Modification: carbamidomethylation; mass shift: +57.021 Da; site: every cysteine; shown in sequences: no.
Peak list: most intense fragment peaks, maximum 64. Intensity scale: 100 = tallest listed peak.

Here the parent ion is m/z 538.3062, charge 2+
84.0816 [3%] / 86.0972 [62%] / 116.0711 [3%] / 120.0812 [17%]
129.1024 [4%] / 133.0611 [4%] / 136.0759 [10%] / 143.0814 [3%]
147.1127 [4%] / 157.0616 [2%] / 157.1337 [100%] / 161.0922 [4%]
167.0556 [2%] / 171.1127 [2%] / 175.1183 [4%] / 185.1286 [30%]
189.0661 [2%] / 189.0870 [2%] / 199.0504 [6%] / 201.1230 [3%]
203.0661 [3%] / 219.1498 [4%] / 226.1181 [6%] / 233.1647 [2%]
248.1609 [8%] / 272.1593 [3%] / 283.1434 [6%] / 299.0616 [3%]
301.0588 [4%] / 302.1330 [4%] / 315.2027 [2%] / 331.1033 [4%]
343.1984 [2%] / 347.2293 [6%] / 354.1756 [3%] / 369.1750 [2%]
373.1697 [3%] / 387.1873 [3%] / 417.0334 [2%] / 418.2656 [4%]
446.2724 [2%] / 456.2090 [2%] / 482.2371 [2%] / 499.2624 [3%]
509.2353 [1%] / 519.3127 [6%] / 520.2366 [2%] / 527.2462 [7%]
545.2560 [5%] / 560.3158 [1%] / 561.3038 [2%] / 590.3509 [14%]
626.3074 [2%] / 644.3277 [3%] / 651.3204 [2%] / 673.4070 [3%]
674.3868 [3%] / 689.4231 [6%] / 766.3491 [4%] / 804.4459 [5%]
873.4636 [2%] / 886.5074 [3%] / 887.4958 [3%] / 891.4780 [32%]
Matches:
1. AISDVATAVTK 0.90
Modifications: none
Chemical formula: C46H82N12O17
Calculated monoisotopic mass: 1074.5921 Da
Precursor mass error: +5.3 ppm
Matched intensity: 68%
Cleavages seen: 9 of 10
Protein: histidine kinase (MXAN_6735, Q1CXM1)
Residues: 1483-1493
Species: Myxococcus xanthus
Precursor neutral mass: 1074.598 Da
Residues whose order the peaks leave open: A1-I2
Annotation: 84.0816 immonium K-NH3, 86.0972 immonium L/I, 129.1024 y1-H2O, 147.1127 y1, 157.1337 a2, 171.1127 internal VA, 185.1286 b2, 201.1230 internal IS, 203.0661 internal SD, 248.1609 y2, 272.1593 b3, 302.1330 internal SDV, 343.1984 internal VATA, 347.2293 y3, 369.1750 b4-H2O, 373.1697 internal SDVA, 387.1873 b4, 418.2656 y4, 519.3127 y5, 590.3509 y6, 689.4231 y7, 804.4459 y8, 873.4636 y9-H2O, 891.4780 y9

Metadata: The sample comes from Myxococcus xanthus DK 1622. Experimental condition: strain: DK1622 derivative. Proteolysis was carried out with trypsin. The measurements were made on Q Exactive.